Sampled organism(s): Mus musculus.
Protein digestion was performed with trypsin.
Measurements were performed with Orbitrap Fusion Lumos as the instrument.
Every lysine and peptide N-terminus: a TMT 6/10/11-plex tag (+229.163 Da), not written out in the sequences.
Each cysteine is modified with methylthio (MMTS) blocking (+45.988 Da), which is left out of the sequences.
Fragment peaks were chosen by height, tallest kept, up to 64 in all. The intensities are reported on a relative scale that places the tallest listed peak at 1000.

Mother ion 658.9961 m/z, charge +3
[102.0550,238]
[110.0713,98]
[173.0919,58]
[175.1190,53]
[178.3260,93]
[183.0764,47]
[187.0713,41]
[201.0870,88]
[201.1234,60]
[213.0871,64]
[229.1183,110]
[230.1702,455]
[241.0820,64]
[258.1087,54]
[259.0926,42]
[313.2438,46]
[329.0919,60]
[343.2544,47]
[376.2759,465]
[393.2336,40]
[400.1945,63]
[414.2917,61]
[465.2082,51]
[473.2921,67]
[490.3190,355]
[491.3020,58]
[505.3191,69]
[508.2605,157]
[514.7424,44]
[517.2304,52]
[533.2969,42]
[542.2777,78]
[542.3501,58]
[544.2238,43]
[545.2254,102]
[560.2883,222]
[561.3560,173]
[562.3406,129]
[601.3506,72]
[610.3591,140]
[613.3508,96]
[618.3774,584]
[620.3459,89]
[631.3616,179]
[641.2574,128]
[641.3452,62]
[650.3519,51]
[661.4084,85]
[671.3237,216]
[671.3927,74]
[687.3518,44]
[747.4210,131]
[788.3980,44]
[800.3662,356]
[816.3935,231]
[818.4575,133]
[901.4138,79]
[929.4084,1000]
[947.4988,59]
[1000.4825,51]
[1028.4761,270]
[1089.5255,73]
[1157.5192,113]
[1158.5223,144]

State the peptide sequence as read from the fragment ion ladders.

With a charge of 3+, the precursor at m/z 658.9961 amounts to 1973.966 Da as a neutral molecule.

y ions, from the C-terminus, starting at water plus a proton (19.018):
y1 376.2759: +357.2581 = K(+229.16)
y2 490.3190: +114.0431 = N
y3 561.3560: +71.0370 = A
y4 618.3774: +57.0214 = G
y5 747.4210: +129.0436 = E
y6 818.4575: +71.0365 = A
y7 947.4988: +129.0413 = E
Whole peptide (MH+) minus the last y ion: 1027.47 = a gap, left open

b series (read from the N-terminus; start 1.007, a proton):
b1 393.2336: +392.2263 = Y with the terminal +229.16
b2 508.2605: +115.0269 = D
b3 671.3237: +163.0632 = Y
b4 800.3662: +129.0425 = E
b5 929.4084: +129.0422 = E
b6 1028.4761: +99.0677 = V
b7 1157.5192: +129.0431 = E

The match is YDYEEVEAEGANK (calculated mass 1973.962 Da).

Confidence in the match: secure
Ion assignments: 929.4084 b5; 618.3774 y4; 376.2759 y1; 230.1702 intact tag; 800.3662 b4; 490.3190 y2; 1028.4761 b6; 102.0550 E immonium; 671.3237 b3; 561.3560 y3; 508.2605 b2; 1158.5223 b7 iso1; 818.4575 y6; 747.4210 y5; 1157.5192 b7; 229.1183 int(EV); 201.0870 int(EA); 901.4138 a5; 601.3506 y4-NH3; 473.2921 y2-NH3; 241.0820 int(EE-H2O); 201.1234 int(EV-CO); 947.4988 y7; 173.0919 int(EA-CO); 258.1087 int(AEG); 1000.4825 a6; 183.0764 int(EA-H2O); 259.0926 int(EE); 187.0713 int(EG); 393.2336 b1